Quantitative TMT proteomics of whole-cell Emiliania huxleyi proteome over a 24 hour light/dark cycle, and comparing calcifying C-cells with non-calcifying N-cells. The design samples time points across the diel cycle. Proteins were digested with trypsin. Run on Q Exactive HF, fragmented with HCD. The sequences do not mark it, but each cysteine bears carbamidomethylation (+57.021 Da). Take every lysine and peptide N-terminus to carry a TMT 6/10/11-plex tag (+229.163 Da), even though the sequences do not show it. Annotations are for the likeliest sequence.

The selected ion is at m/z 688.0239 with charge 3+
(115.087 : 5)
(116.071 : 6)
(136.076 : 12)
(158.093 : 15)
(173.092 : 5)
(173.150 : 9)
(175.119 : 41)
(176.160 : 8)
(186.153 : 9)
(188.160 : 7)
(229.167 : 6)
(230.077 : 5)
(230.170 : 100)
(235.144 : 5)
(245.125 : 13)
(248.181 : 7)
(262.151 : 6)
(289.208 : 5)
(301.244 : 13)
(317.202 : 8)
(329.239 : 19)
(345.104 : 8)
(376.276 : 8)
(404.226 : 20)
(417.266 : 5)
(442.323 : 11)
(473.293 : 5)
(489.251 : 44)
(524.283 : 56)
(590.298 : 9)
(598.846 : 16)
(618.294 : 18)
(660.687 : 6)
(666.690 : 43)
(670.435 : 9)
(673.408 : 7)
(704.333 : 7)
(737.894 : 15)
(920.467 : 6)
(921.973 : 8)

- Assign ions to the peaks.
  175.119 (y1 +R) | 262.151 (y2 +S) | 524.283 (y4 +YV) | 598.846 (y8^2+) | 317.202 (b1 +S) | 489.251 (b3 +GD) | 618.294 (b4 +E) | 158.093 (y1-NH3) | 245.125 (y2-NH3) | 289.208 (a1) | 590.298 (a4) | 666.690 (precursor-CH4SO^3+) | 673.408 (SLKD internal) | 136.076 (immonium Y) | 230.170 (whole tag)

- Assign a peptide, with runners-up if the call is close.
  SGDEM(ox)TSLKDYVSR
Estimated probability: 99%
Alternatives: none

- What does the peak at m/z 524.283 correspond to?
  m/z 524.283: y4, the last 4 residues (YVSR), charge 1+.

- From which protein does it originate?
  Histidine kinase/HSP90-like ATPase domain-containing protein (EHUX00137_LOCUS41615, A0A7S3X1I3), residues 462 to 475; the same sequence is also encoded elsewhere (other genes: 4).

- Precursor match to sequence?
  The calculated m/z comes out at 688.0224, for an error of +2.2 ppm.